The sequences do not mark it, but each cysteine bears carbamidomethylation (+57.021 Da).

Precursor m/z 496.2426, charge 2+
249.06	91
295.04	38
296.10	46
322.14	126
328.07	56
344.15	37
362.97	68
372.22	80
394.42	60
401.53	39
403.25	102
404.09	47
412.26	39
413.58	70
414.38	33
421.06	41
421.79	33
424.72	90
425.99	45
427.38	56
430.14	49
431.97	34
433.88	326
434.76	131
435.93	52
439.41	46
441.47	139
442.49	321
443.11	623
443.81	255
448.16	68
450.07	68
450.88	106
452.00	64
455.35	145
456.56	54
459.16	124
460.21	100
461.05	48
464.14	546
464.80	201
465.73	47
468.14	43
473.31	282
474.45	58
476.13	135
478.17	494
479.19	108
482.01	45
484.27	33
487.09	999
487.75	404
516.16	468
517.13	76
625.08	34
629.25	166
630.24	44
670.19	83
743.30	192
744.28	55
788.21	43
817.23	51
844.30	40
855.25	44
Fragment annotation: y2 +FR (322.14); y3 +H (459.16); y4 +G (516.16); y5 +I (629.25); y6 +N (743.30); y6(2+) (372.22); y7 +T (844.30); b2 +M(ox)T (249.06); b3 +N (362.97); b4 +I (476.13); b6 +GH (670.19); b7 +F (817.23); a4 (448.16); prec-H2O(2+) (487.09); y4 isotope (517.13); y5 isotope (630.24); y6 isotope (744.28)
Best candidate: M(ox)TNIGHFR
Reliability: 0.99
Modified residues: oxidation on M1
Calculated monoisotopic mass: 990.4705 Da
Mass error: +0.1 ppm
Explained intensity: 33%
Backbone bonds with an ion: 7 of 7
Neutral mass: 990.471 Da
Peptide ends: one end was not made by the enzyme
Stretches of unproven order: none

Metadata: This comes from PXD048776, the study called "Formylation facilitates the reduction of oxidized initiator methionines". Source organism: Escherichia coli. Proteins were cut into peptides with trypsin. Fragment ions were generated by CID. Fragments were measured at unit resolution, so match them within 0.5 m/z.